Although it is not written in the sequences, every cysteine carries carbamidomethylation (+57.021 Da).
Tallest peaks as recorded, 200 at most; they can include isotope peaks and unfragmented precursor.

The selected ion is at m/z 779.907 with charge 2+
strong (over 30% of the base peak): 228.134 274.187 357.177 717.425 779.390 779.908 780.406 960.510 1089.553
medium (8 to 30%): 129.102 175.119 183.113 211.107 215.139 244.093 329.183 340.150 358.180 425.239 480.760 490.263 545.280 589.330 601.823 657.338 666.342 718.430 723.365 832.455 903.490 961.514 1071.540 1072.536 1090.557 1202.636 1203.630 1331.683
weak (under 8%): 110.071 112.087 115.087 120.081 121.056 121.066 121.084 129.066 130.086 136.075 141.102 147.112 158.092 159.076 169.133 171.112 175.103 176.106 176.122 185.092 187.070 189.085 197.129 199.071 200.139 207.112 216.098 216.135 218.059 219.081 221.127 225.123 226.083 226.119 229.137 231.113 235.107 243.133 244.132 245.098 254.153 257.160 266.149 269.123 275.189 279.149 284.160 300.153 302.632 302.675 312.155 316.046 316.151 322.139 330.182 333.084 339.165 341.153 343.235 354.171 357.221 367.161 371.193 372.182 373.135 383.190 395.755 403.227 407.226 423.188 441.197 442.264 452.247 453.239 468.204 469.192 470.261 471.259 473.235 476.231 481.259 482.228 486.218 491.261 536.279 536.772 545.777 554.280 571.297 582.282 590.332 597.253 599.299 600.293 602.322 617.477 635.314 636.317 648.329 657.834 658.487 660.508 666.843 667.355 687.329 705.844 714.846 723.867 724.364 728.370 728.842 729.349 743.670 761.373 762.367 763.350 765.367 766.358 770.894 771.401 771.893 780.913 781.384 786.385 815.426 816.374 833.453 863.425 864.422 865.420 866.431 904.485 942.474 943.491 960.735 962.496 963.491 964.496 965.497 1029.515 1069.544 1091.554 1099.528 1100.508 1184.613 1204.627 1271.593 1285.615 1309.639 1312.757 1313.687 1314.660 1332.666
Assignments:
112.087 immonium R-NH3
129.066 int(GA)
158.092 y1-NH3
159.076 int(EG-CO)
175.119 y1
176.122 y1 isotope
187.070 int(EG)
200.139 a2
211.107 b2-NH3
215.139 int(EI-CO)
216.098 int(NE-CO)
225.123 int(EI-H2O)
226.083 int(NE-H2O)
228.134 b2
229.137 b2 isotope
243.133 int(EI)
244.093 int(NE)
245.098 int(NE) isotope
257.160 y2-NH3
274.187 y2
275.189 y2 isotope
300.153 int(IEG)
316.151 int(VSE)
329.183 a3
339.165 b3-H2O
340.150 b3-NH3
341.153 b3-NH3 isotope
357.177 b3
358.180 b3 isotope
371.193 int(IEGA)
373.135 int(EGAD)
403.227 y3
442.264 a4
452.247 y8^2+
453.239 b4-NH3
470.261 b4
473.235 y4-NH3
480.760 y9^2+
481.259 y9^2+ isotope
486.218 int(NEIE)
490.263 y4
491.261 y4 isotope
536.279 y10-H2O^2+
536.772 y10-NH3^2+
545.280 y10^2+
545.777 y10^2+ isotope
582.282 b5-NH3
589.330 y5
590.332 y5 isotope
599.299 b5
601.823 y11^2+
602.322 y11^2+ isotope
657.338 y12-H2O^2+
657.834 y12-H2O^2+ isotope
666.342 y12^2+
666.843 y12^2+ isotope
714.846 y13-NH3^2+
717.425 y6
718.430 y6 isotope
723.365 y13^2+
723.867 y13^2+ isotope
724.364 y13^2+ 2nd isotope
770.894 precursor-H2O^2+
771.401 precursor-H2O^2+ isotope
779.908 precursor^2+
780.406 precursor^2+ isotope
780.913 precursor^2+ 2nd isotope
815.426 y7-NH3
832.455 y7
833.453 y7 isotope
903.490 y8
904.485 y8 isotope
943.491 y9-NH3
960.510 y9
961.514 y9 isotope
1069.544 b10
1071.540 y10-H2O
1072.536 y10-H2O isotope
1089.553 y10
1090.557 y10 isotope
1091.554 y10 2nd isotope
1202.636 y11
1203.630 y11 isotope
1204.627 y11 2nd isotope
1285.615 b12
1314.660 y12-NH3
1331.683 y12
Candidates:
1. LNEIEGADKVSEVR - 0.99
Modifications: none
Bonds covered: 13 of 13
Source protein: Synaptic glycoprotein sc2 (EmuJ_001150000, A0A068YFZ0)

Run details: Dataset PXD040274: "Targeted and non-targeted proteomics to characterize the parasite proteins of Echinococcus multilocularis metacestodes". In terms of species, the sample is from Echinococcus multilocularis. Experimental condition: material: metacestode vesicle tissue; method: nanoLC C18, Q Exactive, data-dependent label-free. Enzymatic digestion was performed using trypsin. Fragmentation used: HCD.